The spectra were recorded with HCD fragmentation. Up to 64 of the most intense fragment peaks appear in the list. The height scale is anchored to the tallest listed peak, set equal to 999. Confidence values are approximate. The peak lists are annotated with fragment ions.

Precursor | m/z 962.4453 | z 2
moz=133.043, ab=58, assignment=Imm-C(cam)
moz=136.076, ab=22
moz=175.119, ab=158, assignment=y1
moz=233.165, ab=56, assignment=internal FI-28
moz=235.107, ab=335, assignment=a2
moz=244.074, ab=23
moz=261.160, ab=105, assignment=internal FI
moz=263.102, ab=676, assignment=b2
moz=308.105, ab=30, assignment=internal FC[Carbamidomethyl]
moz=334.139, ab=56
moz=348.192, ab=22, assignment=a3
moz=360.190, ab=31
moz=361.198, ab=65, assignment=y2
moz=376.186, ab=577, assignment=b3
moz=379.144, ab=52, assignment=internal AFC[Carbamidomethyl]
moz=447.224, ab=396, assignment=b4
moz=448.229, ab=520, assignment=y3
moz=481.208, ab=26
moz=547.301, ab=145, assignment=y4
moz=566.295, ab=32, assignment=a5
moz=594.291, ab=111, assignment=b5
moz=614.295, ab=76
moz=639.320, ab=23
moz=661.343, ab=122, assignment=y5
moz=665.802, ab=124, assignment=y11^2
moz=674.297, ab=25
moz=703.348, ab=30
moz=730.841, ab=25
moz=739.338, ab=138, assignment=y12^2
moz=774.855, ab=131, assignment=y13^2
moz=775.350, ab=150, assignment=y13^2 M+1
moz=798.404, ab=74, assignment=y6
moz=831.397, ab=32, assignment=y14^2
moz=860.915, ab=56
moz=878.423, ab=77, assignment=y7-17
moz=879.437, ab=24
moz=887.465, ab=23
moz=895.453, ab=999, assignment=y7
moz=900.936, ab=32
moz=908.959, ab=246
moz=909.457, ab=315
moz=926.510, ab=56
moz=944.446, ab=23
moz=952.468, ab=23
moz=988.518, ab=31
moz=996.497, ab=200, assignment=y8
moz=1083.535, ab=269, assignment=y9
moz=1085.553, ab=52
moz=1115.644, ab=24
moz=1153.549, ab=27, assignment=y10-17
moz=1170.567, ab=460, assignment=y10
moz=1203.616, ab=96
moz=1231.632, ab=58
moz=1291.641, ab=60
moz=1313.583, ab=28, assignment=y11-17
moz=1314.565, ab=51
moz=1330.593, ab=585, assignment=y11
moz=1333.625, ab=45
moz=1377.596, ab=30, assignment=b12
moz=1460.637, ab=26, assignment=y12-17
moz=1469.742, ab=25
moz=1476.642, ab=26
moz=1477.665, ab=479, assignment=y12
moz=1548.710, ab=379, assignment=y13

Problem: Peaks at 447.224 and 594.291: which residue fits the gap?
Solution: Subtraction gives 147.067, which matches the residue mass of phenylalanine (F) (147.068).

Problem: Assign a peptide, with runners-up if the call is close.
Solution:
  DFIAFC[Carbamidomethyl]SSTPHNVSWR (99%)

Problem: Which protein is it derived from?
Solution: Caspase-4 (CASP4, P49662), residues 299 to 314; number of other genes with the same peptide: 1.